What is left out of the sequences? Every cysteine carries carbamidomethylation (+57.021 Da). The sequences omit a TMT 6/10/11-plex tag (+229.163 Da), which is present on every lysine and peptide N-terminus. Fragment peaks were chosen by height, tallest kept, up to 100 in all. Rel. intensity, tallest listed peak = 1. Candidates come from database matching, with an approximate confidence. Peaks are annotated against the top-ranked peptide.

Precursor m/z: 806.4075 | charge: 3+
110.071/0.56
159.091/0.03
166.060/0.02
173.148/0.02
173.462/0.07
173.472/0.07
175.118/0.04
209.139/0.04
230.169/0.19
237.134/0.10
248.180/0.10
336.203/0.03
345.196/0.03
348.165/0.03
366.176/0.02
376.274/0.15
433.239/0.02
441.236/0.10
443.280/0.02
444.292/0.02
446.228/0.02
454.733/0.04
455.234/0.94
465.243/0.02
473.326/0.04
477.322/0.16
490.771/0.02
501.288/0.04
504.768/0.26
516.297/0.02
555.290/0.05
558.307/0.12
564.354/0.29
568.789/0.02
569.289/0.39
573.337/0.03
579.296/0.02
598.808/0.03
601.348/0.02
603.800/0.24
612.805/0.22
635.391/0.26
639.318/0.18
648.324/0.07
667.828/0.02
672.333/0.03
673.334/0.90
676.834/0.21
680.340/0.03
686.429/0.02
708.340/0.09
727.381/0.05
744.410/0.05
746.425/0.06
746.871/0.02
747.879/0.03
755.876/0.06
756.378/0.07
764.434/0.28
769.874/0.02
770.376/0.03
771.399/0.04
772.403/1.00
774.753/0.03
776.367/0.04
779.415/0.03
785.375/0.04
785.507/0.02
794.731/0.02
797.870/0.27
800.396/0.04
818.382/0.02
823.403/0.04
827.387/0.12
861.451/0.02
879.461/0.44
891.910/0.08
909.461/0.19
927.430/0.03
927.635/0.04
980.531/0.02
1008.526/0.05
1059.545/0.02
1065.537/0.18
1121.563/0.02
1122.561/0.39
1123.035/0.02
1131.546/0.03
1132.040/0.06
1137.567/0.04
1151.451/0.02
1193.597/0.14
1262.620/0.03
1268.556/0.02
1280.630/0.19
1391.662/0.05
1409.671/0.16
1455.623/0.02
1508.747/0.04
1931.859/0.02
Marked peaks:
376.27,y1
477.32,y2
564.35,y3
635.39,y4
764.43,y5
879.46,y6
1065.54,y7
1122.56,y8
1193.60,y9
1280.63,y10
1409.67,y11
1508.75,y12
823.40,y13++
443.28,b3
558.31,b4
673.33,b5
772.40,b6
909.46,b7
455.23,b7++
1008.53,b8
504.77,b8++
1137.57,b9
569.29,b9++
612.81,b10++
648.32,b11++
676.83,b12++
769.87,b13++
827.39,b14++
891.91,b15++
927.43,b16++
746.43,y5-H2O
861.45,y6-H2O
1262.62,y10-H2O
1391.66,y11-H2O
446.23,b7-H2O++
603.80,b10-H2O++
639.32,b11-H2O++
667.83,b12-H2O++
818.38,b14-H2O++
744.41,a6
980.53,a8
800.40,precursor-H2O+++
209.14,int. VH-CO
237.13,int. VH
336.20,int. VHV
348.17,int. HVE-H2O
366.18,int. HVE
465.24,int. VHVE
110.07,H immonium
159.09,W immonium
230.17,intact tag
770.38,b13++ M+1
Rank 1: GGVDDVHVESAGWDEASTK
P(correct): 90%
Also possible: none
Chemical formula: C98[13C]8H163N25[15N]2O37
Precursor error: +3.9 ppm
Matched intensity: 82%
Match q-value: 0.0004
Species: Chaetomium thermophilum
Observed mass: 2416.201 Da
Order not shown by the fragments: G1-V3

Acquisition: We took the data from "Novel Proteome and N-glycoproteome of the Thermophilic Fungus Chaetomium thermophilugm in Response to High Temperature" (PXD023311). The sample comes from Thermochaetoides thermophila. Recorded for this sample: strain: CGMCC 3.17990; material: mycelium; medium: CCM medium; time: 3 days growth; temperature: 30, 50 and 55 °C mixed in one TMT set; fraction: 2. Digest: trypsin. For these measurements the instrument was Q Exactive Plus and fragmentation was done by HCD.